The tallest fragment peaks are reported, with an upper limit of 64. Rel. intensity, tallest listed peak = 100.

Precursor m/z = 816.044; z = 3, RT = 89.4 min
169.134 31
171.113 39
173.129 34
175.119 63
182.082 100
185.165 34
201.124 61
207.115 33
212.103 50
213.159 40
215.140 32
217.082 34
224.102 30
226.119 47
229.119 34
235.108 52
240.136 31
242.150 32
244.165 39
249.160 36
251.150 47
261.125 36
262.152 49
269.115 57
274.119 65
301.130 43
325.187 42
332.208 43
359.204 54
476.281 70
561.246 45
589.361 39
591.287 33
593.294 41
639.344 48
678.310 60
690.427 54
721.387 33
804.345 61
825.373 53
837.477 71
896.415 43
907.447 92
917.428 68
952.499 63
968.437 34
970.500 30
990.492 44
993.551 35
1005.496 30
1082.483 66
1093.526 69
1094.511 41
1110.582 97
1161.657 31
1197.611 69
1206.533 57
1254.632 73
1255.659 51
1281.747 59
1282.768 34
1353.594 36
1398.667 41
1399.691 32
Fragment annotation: 182.082 is y_1 +Y; 269.115 is y_2 +S; 593.294 is y_5 +PNL; 721.387 is y_6 +K; 907.447 is y_8 +GE; 1093.526 is y_9 +W; 678.310 is y_11^2+ +DF; 301.130 is b_2 +HY; 561.246 is b_4 +LM(+15.99); 804.345 is b_6 +WG; 917.428 is b_7 +L; 1206.533 is b_10 +SSD; 1353.594 is b_11 +F; 325.187 is PNL internal
Best candidate: HYLM(+15.99)WGLSSDFWGEKPNLSY
How sure: high
Not ruled out: none
Modified residues: oxidation on M4
Formula: C115H156N26O32S
Calculated mass: 2445.1100 Da
Intensity explained: 26%
Cleavages seen: 12 of 19
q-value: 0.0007
Taxon: Homo sapiens
Neutral mass: 2445.110 Da
Stretches of unproven order: H1-Y2, L3-M4, W5-G6, G13-E14, P16-L18

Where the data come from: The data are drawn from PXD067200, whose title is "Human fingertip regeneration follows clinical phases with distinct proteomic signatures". Material from Homo sapiens was analysed. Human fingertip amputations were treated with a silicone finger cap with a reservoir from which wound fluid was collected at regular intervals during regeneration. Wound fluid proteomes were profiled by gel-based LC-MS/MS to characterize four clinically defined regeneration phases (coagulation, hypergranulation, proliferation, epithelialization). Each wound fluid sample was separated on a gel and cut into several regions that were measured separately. Recorded for this sample: material: wound fluid; clinical group: fingertip amputation wound; treatment: silicone finger cap. Proteolytic enzyme: trypsin. The measurements were made on Q Exactive HF.